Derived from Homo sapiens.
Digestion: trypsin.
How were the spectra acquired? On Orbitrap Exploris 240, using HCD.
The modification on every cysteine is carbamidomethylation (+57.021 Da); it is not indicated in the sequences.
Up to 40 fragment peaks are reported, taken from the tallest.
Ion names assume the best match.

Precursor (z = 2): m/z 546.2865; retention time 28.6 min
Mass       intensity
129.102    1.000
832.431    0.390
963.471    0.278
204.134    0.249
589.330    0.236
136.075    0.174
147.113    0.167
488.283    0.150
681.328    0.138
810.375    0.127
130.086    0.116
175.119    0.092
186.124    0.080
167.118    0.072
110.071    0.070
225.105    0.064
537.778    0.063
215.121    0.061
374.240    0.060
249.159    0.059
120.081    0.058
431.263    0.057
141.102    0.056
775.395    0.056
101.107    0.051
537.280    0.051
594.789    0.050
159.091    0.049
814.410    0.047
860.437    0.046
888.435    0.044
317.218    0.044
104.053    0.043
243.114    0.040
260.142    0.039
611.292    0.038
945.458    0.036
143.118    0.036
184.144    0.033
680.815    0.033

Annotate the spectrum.
- a1, 101.107
- imm. M, 104.053
- y1-H2O, 129.102
- y1-NH3, 130.086
- y1, 147.113
- imm. W, 159.091
- y2-H2O, 186.124
- y2, 204.134
- b2-NH3, 243.114
- b2, 260.142
- y3, 317.218
- y4, 374.240
- y5, 431.263
- y6, 488.283
- p-H2O++, 537.280
- p-NH3++, 537.778
- y7, 589.330
- y9, 832.431
- b9, 888.435
- b10, 945.458
- y10, 963.471

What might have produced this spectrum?
1) KMGWTGGGLGK (0.99)

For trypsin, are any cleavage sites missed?
1 altogether: after K1.